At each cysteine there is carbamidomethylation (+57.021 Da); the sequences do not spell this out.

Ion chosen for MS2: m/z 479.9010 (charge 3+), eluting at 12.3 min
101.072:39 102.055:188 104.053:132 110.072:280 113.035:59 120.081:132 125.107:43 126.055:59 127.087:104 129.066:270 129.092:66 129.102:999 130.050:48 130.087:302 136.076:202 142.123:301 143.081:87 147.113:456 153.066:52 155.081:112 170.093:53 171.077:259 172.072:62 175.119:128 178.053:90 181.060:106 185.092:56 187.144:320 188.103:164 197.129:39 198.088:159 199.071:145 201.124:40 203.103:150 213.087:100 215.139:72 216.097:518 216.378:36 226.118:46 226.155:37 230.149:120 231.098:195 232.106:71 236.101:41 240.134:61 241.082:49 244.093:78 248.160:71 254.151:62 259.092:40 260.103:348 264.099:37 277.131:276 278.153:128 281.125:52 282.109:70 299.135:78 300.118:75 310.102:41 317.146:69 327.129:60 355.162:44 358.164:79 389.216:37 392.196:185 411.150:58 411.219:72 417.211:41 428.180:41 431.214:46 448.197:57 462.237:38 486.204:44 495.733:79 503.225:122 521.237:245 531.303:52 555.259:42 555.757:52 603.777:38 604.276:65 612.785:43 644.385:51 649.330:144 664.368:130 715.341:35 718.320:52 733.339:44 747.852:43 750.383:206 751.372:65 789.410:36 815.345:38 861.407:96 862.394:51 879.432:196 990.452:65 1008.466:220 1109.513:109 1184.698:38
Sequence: ITNTEETKENMK (almost certain, 99%)
Elemental formula: C58H100N16O24S
Error: -0.4 ppm
Share of listed intensity explained: 40%
Cleavages seen: 10 of 11
Protein's organism: Plasmodium falciparum
Observed mass: 1436.681 Da
Order taken from the database: I1-T2
Matched peaks:
m/z 102.055: Imm-E
m/z 104.053: Imm-M
m/z 129.102: y1-H2O+
m/z 130.087: y1-NH3+
m/z 147.113: y1+
m/z 187.144: a2+
m/z 197.129: b2-H2O+
m/z 215.139: b2+
m/z 278.153: y2+
m/z 299.135: int(TNT-H2O)
m/z 317.146: int(TNT)
m/z 392.196: y3+
m/z 431.214: y7-H2O++
m/z 495.733: y8-H2O++
m/z 503.225: y4-H2O+
m/z 521.237: y4+
m/z 555.259: y9++
m/z 555.757: y9++ 13C
m/z 603.777: y10-NH3++
m/z 649.330: y5+
m/z 750.383: y6+
m/z 861.407: y7-H2O+
m/z 862.394: y7-NH3+
m/z 879.432: y7+
m/z 990.452: y8-H2O+
m/z 1008.466: y8+
m/z 1109.513: y9+

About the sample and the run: The biological source of the sample is Plasmodium falciparum 3D7. Interaction partners of the Plasmodium falciparum RING-box protein Rbx1 were identified by Myc-Trap immunoprecipitation from parasites episomally expressing myc-tagged PfRbx1. Wild type D10 parasites processed the same way served as the control, with three experiments each. Sample conditions: genotype: episomal PfRbx1-myc expression; treatment: Myc-Trap immunoprecipitation; extract: anti-Myc immunoprecipitate eluate. The proteins had been digested by trypsin. These are HCD spectra acquired on Q Exactive HF.